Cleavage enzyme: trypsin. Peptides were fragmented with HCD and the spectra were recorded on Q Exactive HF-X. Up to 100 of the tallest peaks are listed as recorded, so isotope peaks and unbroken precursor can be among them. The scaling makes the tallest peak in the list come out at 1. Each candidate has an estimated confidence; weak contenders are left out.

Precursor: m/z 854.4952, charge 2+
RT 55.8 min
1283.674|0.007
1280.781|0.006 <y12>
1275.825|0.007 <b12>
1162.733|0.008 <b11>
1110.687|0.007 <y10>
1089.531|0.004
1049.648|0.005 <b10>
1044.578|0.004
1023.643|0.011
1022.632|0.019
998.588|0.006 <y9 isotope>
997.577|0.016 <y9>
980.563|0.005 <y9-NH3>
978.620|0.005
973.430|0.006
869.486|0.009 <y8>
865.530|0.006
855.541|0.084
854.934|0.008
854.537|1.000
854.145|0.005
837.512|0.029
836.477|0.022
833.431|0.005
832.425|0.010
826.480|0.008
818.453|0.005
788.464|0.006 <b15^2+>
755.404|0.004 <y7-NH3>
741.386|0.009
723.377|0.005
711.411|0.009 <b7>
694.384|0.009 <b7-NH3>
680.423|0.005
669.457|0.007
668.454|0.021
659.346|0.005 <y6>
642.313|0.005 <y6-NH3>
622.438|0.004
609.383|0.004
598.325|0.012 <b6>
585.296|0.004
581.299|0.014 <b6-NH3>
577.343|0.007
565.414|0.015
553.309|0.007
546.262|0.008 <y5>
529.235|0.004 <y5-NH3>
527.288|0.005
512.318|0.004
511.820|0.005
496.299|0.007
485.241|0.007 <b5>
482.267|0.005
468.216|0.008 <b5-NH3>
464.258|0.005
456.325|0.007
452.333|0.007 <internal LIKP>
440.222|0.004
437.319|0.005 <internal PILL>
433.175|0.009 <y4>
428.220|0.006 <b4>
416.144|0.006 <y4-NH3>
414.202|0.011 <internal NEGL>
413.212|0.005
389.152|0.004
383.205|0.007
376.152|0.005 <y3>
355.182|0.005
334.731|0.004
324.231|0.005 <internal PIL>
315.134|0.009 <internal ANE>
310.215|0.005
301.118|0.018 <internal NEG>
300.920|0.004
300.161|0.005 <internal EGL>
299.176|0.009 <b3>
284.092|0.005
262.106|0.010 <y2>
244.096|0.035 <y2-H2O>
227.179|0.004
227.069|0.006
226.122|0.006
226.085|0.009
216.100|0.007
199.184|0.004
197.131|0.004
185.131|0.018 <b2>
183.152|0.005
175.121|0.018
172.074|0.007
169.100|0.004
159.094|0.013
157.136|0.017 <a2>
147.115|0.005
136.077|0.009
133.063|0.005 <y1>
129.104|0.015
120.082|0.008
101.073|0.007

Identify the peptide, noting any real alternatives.
LANEGLIKPILLGNEN
Reliability: confident

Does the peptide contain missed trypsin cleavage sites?
None were missed.

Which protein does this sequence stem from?
Phosphate acetyltransferase (pta, A0AB35FYY9, Leuconostoc gelidum), residues 36 to 51 (not unique: other genes encoding it, 1).

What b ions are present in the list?
b2, b3, b4, b5, b6, b7, b10, b11, b12 and b15.